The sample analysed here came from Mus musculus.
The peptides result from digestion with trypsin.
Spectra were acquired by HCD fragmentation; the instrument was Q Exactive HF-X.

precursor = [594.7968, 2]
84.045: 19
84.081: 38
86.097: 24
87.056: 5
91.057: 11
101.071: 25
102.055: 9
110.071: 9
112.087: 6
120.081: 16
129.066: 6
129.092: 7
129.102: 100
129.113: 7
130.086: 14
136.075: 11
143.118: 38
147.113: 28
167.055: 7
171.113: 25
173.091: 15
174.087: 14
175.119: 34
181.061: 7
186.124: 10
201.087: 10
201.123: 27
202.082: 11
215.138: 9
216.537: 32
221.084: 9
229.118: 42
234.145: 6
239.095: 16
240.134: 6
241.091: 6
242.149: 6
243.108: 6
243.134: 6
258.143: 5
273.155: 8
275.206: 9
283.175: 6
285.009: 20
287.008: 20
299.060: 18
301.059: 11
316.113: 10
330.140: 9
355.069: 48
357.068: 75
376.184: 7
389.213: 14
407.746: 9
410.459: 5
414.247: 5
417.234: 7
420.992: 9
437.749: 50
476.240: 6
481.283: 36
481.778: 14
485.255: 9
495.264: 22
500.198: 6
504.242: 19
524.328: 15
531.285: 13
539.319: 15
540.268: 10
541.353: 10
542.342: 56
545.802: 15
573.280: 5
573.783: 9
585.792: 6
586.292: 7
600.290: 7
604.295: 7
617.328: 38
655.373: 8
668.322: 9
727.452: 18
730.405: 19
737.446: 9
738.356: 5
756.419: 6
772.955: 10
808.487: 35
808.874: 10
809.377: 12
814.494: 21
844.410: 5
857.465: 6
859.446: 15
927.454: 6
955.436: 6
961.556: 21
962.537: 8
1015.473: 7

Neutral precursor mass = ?
It is 1187.579 Da, since (m/z − 1.00728) × 2 gives that value.

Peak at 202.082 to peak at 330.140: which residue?
The distance between the peaks is 128.058, which fits the residue mass of glutamine (Q), 128.059.

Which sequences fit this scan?
NSQEILDNQK (99%)

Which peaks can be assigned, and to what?
129.10 is y1-H2O | 84.08 is K-NH3 immonium | 617.33 is y5 | 147.11 is y1 | 101.07 is Q immonium | 86.10 is L/I immonium | 504.24 is y4 | 84.05 is E-H2O immonium | 730.41 is y6 | 859.45 is y7 | 174.09 is a2 | 130.09 is y1-NH3 | 389.21 is y3 | 202.08 is b2 | 330.14 is b3 | 485.26 is y8-H2O^2 | 102.06 is E immonium | 668.32 is b6-NH3 | 586.29 is parent-H2O^2 M+1 | 600.29 is y5-NH3 | 585.79 is parent-H2O^2 | 87.06 is a1 | 258.14 is y2-NH3

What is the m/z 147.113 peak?
The peak at m/z 147.113 is the ion y1, which here means the last residue (K), charge 1+.